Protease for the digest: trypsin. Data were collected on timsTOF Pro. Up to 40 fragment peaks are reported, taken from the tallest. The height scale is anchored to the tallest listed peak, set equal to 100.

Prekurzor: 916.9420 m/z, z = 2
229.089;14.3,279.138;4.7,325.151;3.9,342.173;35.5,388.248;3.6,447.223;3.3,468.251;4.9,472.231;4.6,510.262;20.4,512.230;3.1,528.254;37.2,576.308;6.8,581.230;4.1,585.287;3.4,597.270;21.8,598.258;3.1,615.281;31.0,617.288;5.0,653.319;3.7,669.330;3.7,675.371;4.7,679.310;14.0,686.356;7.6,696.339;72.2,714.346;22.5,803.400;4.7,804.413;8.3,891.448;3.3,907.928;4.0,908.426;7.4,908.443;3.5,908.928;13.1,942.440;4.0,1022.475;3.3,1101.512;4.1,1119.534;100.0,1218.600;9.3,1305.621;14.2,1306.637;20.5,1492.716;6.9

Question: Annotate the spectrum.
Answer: 576.308: y5+ | 675.371: y6+ | 804.413: y7+ | 891.448: y8+ | 1022.475: y9+ | 1119.534: y10+ | 1218.600: y11+ | 1305.621: y12+ | 653.319: y12++ | 229.089: b2+ | 342.173: b3+ | 528.254: b4+ | 615.281: b5+ | 714.346: b6+ | 942.440: b8+ | 1101.512: y10-H2O+ | 325.151: b3-NH3+ | 597.270: b5-H2O+ | 598.258: b5-NH3+ | 696.339: b6-H2O+ | 686.356: a6+ | 907.928: parent-H2O++ | 908.426: parent-NH3++ | 908.928: parent-NH3++ isotope

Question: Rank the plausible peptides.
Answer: NNIWSVPMSEVSQVSR (confidence 0.99)